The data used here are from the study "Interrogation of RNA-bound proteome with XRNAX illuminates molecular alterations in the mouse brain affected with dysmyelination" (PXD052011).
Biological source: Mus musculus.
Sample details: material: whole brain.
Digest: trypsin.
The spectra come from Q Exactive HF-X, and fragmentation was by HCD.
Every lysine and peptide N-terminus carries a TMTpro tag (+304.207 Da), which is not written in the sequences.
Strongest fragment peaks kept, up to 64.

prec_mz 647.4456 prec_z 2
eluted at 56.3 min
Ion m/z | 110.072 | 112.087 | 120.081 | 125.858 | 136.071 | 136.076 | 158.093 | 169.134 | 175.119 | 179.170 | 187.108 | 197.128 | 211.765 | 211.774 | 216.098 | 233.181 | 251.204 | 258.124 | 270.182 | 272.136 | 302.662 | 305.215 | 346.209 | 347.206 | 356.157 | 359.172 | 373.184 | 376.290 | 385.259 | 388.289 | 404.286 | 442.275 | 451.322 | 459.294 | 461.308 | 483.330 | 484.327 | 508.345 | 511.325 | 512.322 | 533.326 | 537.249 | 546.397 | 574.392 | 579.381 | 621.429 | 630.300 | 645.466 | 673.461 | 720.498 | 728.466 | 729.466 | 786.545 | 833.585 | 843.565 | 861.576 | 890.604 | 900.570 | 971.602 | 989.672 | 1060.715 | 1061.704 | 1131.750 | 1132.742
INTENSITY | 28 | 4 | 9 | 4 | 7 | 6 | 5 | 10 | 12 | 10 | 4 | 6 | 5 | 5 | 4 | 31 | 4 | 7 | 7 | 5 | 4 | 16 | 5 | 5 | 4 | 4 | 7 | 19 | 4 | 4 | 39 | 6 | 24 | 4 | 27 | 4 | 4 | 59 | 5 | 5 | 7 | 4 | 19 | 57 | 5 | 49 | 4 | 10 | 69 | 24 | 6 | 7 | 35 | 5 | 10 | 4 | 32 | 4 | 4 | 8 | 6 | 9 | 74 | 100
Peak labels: 270.18 is internal GLV | 305.22 is intact tag | 376.29 is a1 | 404.29 is b1 | 451.32 is y1 | 461.31 is b2 | 508.35 is y2 | 546.40 is a3 | 574.39 is b3 | 621.43 is y3 | 645.47 is a4 | 673.46 is b4 | 720.50 is y4 | 786.55 is b5 | 833.59 is y5 | 843.57 is b6 | 890.60 is y6
Putative peptide: VGLVIGK - firm, 99%
Modified residues: only the fixed ones; Cleavages seen: 6 of 6; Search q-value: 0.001; Protein's organism: Mus musculus; Precursor neutral mass: 1292.877 Da